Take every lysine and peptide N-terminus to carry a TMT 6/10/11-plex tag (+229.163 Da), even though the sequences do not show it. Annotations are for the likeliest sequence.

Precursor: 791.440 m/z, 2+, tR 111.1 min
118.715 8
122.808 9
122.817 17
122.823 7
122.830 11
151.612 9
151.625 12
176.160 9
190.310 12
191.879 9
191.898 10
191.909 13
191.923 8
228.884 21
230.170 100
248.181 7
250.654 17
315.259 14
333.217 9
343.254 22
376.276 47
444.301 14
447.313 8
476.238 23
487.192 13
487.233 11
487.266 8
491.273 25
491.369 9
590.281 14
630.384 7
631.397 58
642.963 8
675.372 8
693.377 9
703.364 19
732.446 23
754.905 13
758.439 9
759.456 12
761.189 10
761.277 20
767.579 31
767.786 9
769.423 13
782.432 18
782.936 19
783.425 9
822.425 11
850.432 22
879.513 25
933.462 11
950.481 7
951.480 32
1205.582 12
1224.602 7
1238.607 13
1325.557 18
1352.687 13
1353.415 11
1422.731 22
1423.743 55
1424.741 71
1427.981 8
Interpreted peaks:
- 376.28: y1
- 447.31: y2
- 631.40: y4
- 732.45: y5
- 879.51: y6
- 476.24: b2
- 590.28: b3
- 703.36: b4
- 850.43: b5
- 951.48: b6
- 933.46: b6-18
- 333.22: a1
- 675.37: a4
- 782.43: p-18^2+
- 230.17: intact tag
- 782.94: p-18^2+ M+1
Candidates, best first: {"MDNLFTPSAK": "confident, 99%"}
Modifications: only the fixed ones
Chemical formula: C65[13C]8H118N14[15N]2O20S
Residues whose order the peaks leave open: M1-D2, P7-S8

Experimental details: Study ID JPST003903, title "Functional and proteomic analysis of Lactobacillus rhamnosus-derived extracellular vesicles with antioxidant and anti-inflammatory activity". The material is from Lacticaseibacillus rhamnosus. Recorded for this sample: strain: BS-Pro-8 (KCTC 15876BP); material: bacterial vesicles (extracellular vesicles and cell-derived vesicles, pooled); method: TMT 6-plex, nano-LC C18, Orbitrap Exploris 480; tmt channels: extracellular vesicles and cell-derived vesicles. Digest: trypsin. The fragmentation method was HCD.